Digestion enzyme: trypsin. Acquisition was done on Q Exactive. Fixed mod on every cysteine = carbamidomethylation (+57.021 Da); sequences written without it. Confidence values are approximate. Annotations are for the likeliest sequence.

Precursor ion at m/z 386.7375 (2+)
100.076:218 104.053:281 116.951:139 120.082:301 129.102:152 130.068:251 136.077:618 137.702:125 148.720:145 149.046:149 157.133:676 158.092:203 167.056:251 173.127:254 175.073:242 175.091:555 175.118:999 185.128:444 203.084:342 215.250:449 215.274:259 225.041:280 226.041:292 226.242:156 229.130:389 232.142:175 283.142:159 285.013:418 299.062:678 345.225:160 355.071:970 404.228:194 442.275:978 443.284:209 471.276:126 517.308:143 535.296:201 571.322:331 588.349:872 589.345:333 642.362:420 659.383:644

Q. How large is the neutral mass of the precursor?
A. With 1.00728 as the proton mass, (m/z − 1.00728) × 2 = 771.460 Da.

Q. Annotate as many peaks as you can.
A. 175.118 y1; 404.228 y3; 517.308 y4; 588.349 y5; 659.383 y6; 185.128 b2; 158.092 y1-NH3; 571.322 y5-NH3; 642.362 y6-NH3; 157.133 a2

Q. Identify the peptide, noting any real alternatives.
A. IAALTQR (near certain)